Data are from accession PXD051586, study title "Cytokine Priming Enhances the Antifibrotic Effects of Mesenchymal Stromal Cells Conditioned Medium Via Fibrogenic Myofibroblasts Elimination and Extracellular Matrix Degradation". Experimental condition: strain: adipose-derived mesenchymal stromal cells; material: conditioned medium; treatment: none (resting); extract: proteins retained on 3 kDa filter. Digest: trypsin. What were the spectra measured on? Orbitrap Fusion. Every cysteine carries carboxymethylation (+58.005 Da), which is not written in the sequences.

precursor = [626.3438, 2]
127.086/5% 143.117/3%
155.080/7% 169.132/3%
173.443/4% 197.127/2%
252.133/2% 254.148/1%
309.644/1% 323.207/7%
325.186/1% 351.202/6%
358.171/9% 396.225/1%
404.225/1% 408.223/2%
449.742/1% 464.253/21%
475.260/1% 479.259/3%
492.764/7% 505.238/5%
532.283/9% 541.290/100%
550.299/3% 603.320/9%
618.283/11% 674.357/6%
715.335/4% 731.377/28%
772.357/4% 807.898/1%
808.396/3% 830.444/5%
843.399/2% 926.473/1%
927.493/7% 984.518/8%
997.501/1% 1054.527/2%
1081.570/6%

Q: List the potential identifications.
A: GIPGPVGAAGATGAR
Estimated confidence: 0.99

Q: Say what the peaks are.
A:
| m/z | ion |
|---|---|
| 404.225 | y4 |
| 475.260 | y5 |
| 532.283 | y6 |
| 603.320 | y7 |
| 674.357 | y8 |
| 731.377 | y9 |
| 830.444 | y10 |
| 927.493 | y11 |
| 464.253 | y11^2 |
| 984.518 | y12 |
| 492.764 | y12^2 |
| 1081.570 | y13 |
| 541.290 | y13^2 |
| 325.186 | b4 |
| 143.117 | a2 |
| 127.086 | int. PG-CO |
| 155.080 | int. PG |
| 169.132 | int. PV-CO |
| 197.127 | int. PV |
| 252.133 | int. PGP |
| 254.148 | int. GPV |
| 351.202 | int. PGPV |
| 396.225 | int. PVGAA |
| 408.223 | int. PGPVG |
| 479.259 | int. PGPVGA |

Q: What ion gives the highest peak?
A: The annotation at m/z 541.290 is y13^2, which stands for the last 13 residues (PGPVGAAGATGAR), charge 2+.

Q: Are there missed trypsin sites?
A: None present.

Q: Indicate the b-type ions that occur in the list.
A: b4.

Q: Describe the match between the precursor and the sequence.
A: Using the theoretical m/z of 626.3438, one obtains an error of -0.1 ppm.